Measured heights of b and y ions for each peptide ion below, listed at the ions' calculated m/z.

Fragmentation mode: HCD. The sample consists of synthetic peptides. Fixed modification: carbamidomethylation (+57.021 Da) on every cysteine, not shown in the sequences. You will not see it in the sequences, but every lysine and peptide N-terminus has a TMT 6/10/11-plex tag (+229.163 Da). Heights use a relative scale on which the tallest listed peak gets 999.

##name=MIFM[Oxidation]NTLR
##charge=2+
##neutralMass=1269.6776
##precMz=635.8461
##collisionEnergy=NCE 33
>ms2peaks
	175.119: 999 [y1]
	288.203: 83 [y2]
	361.211: 583 [b1]
	474.295: 416 [b2]
	503.294: 83 [y4]
	621.363: 333 [b3]
	768.399: 166 [b4]
	882.442: 83 [b5]
	910.482: 166 [y7]
	983.489: 83 [b6]
	1096.573: 83 [b7]

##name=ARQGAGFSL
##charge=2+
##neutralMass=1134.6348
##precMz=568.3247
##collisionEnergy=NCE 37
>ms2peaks
	132.102: 380 [y1]
	219.134: 999 [y2]
	301.207: 90 [b1]
	321.698: 80 [b4(2+)]
	357.216: 110 [b5(2+)]
	366.202: 30 [y3]
	385.727: 420 [b6(2+)]
	457.308: 120 [b2]
	459.261: 559 [b7(2+)]
	494.261: 130 [y5]
	502.777: 689 [b8(2+)]
	585.367: 20 [b3]
	642.388: 20 [b4]
	679.341: 20 [y7]
	713.426: 60 [b5]
	770.447: 220 [b6]
	835.442: 40 [y8]
	917.515: 100 [b7]
	1004.547: 30 [b8]

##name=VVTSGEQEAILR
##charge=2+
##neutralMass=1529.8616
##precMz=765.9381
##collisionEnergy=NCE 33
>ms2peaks
	175.119: 666 [y1]
	288.203: 333 [y2]
	329.239: 999 [b1]
	428.307: 500 [b2]
	472.324: 333 [y4]
	529.355: 333 [b3]
	729.425: 166 [y6]
	802.451: 333 [b6]
	1002.521: 166 [y9]
	1059.552: 166 [b8]
	1103.569: 333 [y10]
	1130.589: 166 [b9]
	1202.638: 500 [y11]

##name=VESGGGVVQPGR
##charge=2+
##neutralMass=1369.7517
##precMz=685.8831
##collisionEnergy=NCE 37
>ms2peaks
	175.119: 300 [y1]
	232.140: 10 [y2]
	329.193: 450 [y3]
	329.239: 410 [b1]
	457.252: 120 [y4]
	458.281: 370 [b2]
	545.313: 130 [b3]
	556.320: 80 [y5]
	602.335: 70 [b4]
	655.389: 40 [y6]
	659.356: 110 [b5]
	712.410: 60 [y7]
	716.378: 679 [b6]
	769.432: 110 [y8]
	815.446: 989 [b7]
	826.453: 230 [y9]
	913.485: 679 [y10]
	914.514: 699 [b8]
	1042.528: 999 [y11]

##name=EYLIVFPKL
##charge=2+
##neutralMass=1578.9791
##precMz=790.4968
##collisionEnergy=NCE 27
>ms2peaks
	359.213: 330 [b1]
	522.276: 270 [b2]
	586.413: 999 [y3]
	635.360: 470 [b3]
	724.950: 450 [b8(2+)]
	733.481: 739 [y4]
	748.444: 769 [b4]
	832.549: 589 [y5]
	847.513: 749 [b5]
	945.633: 440 [y6]
	994.581: 460 [b6]
	1221.781: 150 [y8]

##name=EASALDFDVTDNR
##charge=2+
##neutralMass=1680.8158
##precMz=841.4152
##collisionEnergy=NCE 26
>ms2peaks
	175.119: 90 [y1]
	289.162: 999 [y2]
	359.213: 200 [b1]
	404.189: 30 [y3]
	430.250: 120 [b2]
	505.237: 40 [y4]
	517.282: 90 [b3]
	588.319: 120 [b4]
	604.305: 519 [y5]
	701.403: 120 [b5]
	719.332: 30 [y6]
	816.430: 539 [b6]
	866.400: 410 [y7]
	963.498: 50 [b7]
	981.427: 70 [y8]
	1078.525: 380 [b8]
	1094.511: 50 [y9]
	1165.548: 40 [y10]
	1177.594: 80 [b9]
	1252.580: 70 [y11]
	1278.641: 30 [b10]
	1323.618: 90 [y12]
	1393.668: 350 [b11]
	1507.711: 30 [b12]

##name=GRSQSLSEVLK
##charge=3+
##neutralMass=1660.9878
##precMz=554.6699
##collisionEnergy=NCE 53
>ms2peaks
	222.150: 330 [b2(2+)]
	265.666: 80 [b3(2+)]
	287.192: 190 [b1]
	329.695: 80 [b4(2+)]
	373.211: 230 [b5(2+)]
	376.276: 999 [y1]
	429.753: 120 [b6(2+)]
	443.293: 100 [b2]
	473.269: 240 [b7(2+)]
	489.360: 599 [y2]
	530.325: 470 [b3]
	537.791: 210 [b8(2+)]
	588.428: 140 [y3]
	658.383: 40 [b4]
	745.415: 80 [b5]
	804.503: 40 [y5]
	858.500: 30 [b6]
	945.531: 50 [b7]
	1074.574: 90 [b8]

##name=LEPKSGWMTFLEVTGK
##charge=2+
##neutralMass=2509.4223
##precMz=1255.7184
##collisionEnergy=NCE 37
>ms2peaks
	343.254: 240 [b1]
	376.276: 230 [y1]
	433.297: 320 [y2]
	472.297: 789 [b2]
	534.345: 579 [y3]
	633.413: 400 [y4]
	744.918: 150 [b9(2+)]
	762.456: 280 [y5]
	818.452: 200 [b10(2+)]
	875.540: 180 [y6]
	926.608: 280 [b4]
	939.515: 400 [b12(2+)]
	989.050: 140 [b13(2+)]
	1013.640: 190 [b5]
	1020.074: 999 [y14(2+)]
	1022.608: 190 [y7]
	1070.661: 170 [b6]
	1084.595: 410 [y15(2+)]
	1123.656: 280 [y8]
	1254.697: 350 [y9]
	1256.740: 160 [b7]
	1387.781: 160 [b8]
	1497.797: 170 [y11]
	1584.829: 350 [y12]

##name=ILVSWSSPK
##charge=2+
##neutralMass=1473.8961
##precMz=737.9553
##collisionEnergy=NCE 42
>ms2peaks
	343.254: 969 [b1]
	376.276: 280 [y1]
	456.338: 859 [b2]
	473.328: 999 [y2]
	555.407: 370 [b3]
	560.361: 230 [y3]
	642.439: 270 [b4]
	647.393: 260 [y4]
	828.518: 50 [b5]
	833.472: 110 [y5]
	915.550: 80 [b6]
	920.504: 210 [y6]
	1002.582: 40 [b7]
	1019.572: 80 [y7]
	1132.656: 60 [y8]

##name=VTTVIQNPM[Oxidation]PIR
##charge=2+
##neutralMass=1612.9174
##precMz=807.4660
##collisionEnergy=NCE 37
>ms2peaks
	175.119: 518 [y1]
	288.203: 36 [y2]
	329.239: 951 [b1]
	385.256: 349 [y3]
	430.286: 373 [b2]
	531.334: 578 [b3]
	630.402: 999 [b4]
	743.486: 698 [b5]
	871.545: 638 [b6]
	984.530: 48 [y8]
	985.588: 650 [b7]
	1082.641: 36 [b8]
	1083.598: 24 [y9]
	1285.693: 60 [y11]

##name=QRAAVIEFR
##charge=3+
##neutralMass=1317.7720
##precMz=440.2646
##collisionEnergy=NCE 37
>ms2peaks
	120.081: 426 [F immonium]
	175.119: 833 [y1]
	257.669: 204 [b2(2+)]
	293.187: 37 [b3(2+)]
	322.187: 999 [y2]
	328.706: 278 [b4(2+)]
	358.229: 222 [b1]
	378.240: 370 [b5(2+)]
	434.782: 314 [b6(2+)]
	451.230: 296 [y3]
	481.283: 92 [y8(2+)]
	499.303: 592 [b7(2+)]
	564.314: 592 [y4]
	585.367: 37 [b3]
	656.404: 92 [b4]
	663.382: 259 [y5]
	734.420: 240 [y6]
	755.473: 185 [b5]
	805.457: 240 [y7]
	868.557: 55 [b6]
	997.599: 37 [b7]

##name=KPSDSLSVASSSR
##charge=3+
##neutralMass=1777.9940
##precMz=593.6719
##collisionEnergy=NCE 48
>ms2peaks
	175.119: 450 [y1]
	262.151: 110 [y2]
	294.218: 180 [b1(2+)]
	342.744: 10 [b2(2+)]
	349.183: 80 [y3]
	386.260: 50 [b3(2+)]
	436.215: 140 [y4]
	443.774: 999 [b4(2+)]
	487.290: 430 [b5(2+)]
	507.252: 240 [y5]
	543.832: 220 [b6(2+)]
	587.348: 300 [b7(2+)]
	587.428: 130 [b1]
	606.321: 110 [y6]
	636.882: 40 [b8(2+)]
	672.400: 20 [b9(2+)]
	693.353: 190 [y7]
	802.948: 20 [b12(2+)]
	806.437: 40 [y8]
	886.540: 60 [b4]
	893.469: 310 [y9]
	973.572: 30 [b5]
	1008.496: 30 [y10]
	1095.528: 40 [y11]
	1173.688: 10 [b7]
	1192.580: 230 [y12]